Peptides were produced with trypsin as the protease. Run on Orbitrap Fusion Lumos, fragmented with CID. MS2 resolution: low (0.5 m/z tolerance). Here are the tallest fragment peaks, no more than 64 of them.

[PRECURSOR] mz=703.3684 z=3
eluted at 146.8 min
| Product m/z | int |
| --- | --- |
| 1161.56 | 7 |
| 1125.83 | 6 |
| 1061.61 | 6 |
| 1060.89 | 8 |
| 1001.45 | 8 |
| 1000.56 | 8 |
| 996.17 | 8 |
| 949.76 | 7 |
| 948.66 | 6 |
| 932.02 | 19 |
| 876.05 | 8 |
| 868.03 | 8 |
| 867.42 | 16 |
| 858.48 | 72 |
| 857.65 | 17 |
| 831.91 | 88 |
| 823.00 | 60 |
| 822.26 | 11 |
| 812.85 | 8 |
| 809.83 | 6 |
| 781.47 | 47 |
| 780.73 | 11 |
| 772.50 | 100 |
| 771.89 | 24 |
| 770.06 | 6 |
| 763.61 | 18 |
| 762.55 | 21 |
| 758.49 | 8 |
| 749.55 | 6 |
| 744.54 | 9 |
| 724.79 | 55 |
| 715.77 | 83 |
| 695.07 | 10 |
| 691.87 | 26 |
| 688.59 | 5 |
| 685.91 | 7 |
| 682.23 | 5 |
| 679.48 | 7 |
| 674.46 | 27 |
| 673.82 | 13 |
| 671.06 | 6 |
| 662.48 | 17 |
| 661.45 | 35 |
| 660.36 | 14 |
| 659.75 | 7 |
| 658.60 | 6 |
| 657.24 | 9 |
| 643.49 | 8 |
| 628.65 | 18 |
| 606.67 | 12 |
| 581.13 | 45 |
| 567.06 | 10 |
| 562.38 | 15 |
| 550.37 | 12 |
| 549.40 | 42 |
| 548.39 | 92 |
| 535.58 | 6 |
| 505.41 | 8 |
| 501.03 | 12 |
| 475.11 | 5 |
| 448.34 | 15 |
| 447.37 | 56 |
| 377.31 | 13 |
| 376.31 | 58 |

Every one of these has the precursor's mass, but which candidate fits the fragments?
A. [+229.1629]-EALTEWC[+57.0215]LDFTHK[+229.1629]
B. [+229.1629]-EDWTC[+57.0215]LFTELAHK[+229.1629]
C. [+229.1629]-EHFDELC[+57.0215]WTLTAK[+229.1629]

C - [+229.1629]-EHFDELC[+57.0215]WTLTAK[+229.1629].

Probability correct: 99%
Labelled peaks: 376.31: y1 +K[+229.1629]; 447.37: y2 +A; 548.39: y3 +T; 661.45: y4 +L; 762.55: y5 +T; 948.66: y6 +W; 475.11: y6^2; 758.49: b4; 1000.56: b6 +EL; 501.03: b6^2; 581.13: b7^2 +C[+57.0215]; 673.82: b8^2 +W; 724.79: b9^2 +T; 744.54: y5-18; 771.89: b10-18^2; 643.49: y4-18 or b3; 377.31: y1 M+1; 448.34: y2 M+1; 549.40: y3 M+1; 662.48: y4 M+1